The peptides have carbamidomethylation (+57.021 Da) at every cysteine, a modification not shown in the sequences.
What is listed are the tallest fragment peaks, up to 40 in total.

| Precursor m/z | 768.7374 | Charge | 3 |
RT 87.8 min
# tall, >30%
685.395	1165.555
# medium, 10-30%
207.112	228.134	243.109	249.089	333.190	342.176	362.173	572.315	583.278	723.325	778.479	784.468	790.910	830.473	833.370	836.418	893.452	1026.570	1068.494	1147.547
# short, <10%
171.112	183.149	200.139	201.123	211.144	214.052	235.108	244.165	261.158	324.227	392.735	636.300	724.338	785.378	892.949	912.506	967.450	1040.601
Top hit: TM(ox)LPLIVQNIPTMLSSTDWK [99%]
PTMs: oxidation on M2; Chemical formula: C103H170N24O31S2; Calculated mass: 2303.1905 Da; Precursor mass error: -0.1 ppm; Share of listed intensity explained: 73%; Organism: Nasonia vitripennis; Residues whose order the peaks leave open: T1-M2, P4-L5, S16-D18, W19-K20
Fragment ions: 183.15 internal-LP-CO, 200.14 internal-VQ-CO, 201.12 internal-LS, 211.14 internal-LP, 228.13 internal-VQ, 243.11 internal-QN, 249.09 b2, 324.23 internal-LPL, 333.19 y2, 342.18 internal-VQN, 362.17 b3, 572.32 b5, 583.28 y10++, 636.30 y5, 685.40 b6, 723.33 y6, 784.47 b7, 836.42 y7, 912.51 b8, 967.45 y8, 1026.57 b9, 1068.49 y9, 1147.55 y10-H2O, 1165.56 y10

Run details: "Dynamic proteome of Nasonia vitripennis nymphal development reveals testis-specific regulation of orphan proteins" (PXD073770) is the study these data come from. Organism: Nasonia vitripennis. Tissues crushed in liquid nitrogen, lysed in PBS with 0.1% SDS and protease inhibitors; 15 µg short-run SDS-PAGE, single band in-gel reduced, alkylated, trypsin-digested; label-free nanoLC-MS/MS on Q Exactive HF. Proteolytic enzyme: trypsin. The peptides were measured on Q Exactive HF.